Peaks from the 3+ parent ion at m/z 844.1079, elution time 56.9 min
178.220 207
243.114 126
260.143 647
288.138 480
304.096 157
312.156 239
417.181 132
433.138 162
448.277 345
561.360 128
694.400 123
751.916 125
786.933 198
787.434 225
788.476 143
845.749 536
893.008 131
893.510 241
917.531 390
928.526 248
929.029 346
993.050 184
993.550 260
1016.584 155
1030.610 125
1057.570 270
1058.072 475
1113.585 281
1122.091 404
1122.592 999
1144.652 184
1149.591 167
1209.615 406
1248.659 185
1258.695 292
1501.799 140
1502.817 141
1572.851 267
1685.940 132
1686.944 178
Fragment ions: 448.277 y4, 561.360 y5, 917.531 y8, 1030.610 y9, 1144.652 y10, 1258.695 y11, 1572.851 y14, 786.933 y14^2, 1685.940 y15, 893.008 y16^2, 928.526 y17^2, 993.050 y18^2, 1057.570 y19^2, 1122.091 y20^2, 288.138 b2, 417.181 b3, 1113.585 y20-NH3^2, 260.143 a2, 304.096 internal-C(pam)E, 433.138 internal-C(pam)EE, 787.434 y14^2 isotope, 893.510 y16^2 isotope, 929.029 y17^2 isotope, 993.550 y18^2 isotope, 1058.072 y19^2 isotope, 1122.592 y20^2 isotope, 1686.944 y15 isotope
Suggested sequence: LC(pam)EEEAVIADKNNIENLISTLK (75%); or something unlisted (25%)

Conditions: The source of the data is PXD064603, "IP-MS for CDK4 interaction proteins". The analysed material came from Homo sapiens. Experimental condition: strain: HEK-293T; material: cells; genotype: Flag empty vector; treatment: anti-Flag immunoprecipitation; time: 48 h after transfection; extract: Flag M2-agarose pull-down, SDS-PAGE. The proteins were cleaved with trypsin. Acquisition details: instrument Orbitrap Fusion Lumos, fragmentation HCD.